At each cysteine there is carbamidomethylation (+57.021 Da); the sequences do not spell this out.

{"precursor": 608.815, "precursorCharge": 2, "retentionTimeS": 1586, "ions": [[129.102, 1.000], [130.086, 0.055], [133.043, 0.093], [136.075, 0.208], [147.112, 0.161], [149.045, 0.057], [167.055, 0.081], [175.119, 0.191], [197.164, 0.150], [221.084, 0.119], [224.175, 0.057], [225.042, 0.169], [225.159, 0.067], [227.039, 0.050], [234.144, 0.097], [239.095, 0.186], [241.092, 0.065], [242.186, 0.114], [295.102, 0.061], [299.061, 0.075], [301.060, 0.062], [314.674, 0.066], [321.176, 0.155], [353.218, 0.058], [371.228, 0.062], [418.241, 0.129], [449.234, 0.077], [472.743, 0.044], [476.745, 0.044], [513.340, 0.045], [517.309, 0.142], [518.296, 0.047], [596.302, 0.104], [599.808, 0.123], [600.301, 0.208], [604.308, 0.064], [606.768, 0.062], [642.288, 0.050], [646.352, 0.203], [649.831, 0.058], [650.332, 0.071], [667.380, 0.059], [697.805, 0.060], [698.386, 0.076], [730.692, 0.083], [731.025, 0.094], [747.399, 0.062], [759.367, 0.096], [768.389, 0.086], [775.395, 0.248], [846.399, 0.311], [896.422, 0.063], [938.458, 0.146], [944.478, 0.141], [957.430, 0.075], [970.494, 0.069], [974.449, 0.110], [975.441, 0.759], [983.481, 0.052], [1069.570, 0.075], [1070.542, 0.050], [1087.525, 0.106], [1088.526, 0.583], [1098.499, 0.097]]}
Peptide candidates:
#1 KLESYFQSSK (firm)
Elemental formula: C55H85N13O18 | Calculated mass: 1215.6136 Da | Intensity explained: 53% | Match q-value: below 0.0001 | Species: Homo sapiens
Peak assignments: 147.112 -> y1, 234.144 -> y2, 321.176 -> y3, 449.234 -> y4, 596.302 -> y5, 759.367 -> y6, 846.399 -> y7, 975.441 -> y8, 1088.526 -> y9, 242.186 -> b2, 371.228 -> b3, 768.389 -> b6, 983.481 -> b8, 129.102 -> y1-H2O, 130.086 -> y1-NH3, 957.430 -> y8-H2O, 224.175 -> b2-H2O, 225.159 -> b2-NH3, 353.218 -> b3-H2O, 599.808 -> precursor-H2O²⁺, 600.301 -> precursor-NH3²⁺, 136.075 -> immonium Y

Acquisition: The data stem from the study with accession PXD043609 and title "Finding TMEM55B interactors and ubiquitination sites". Source organism: Homo sapiens. Experimental condition: strain: U2OS; material: cells; genotype: overexpression of TMEM55B-GFP; extract: GFP immunoprecipitation, gel bands. Cleaved with trypsin. Fragmentation was carried out by HCD, with Orbitrap Fusion Lumos as the instrument.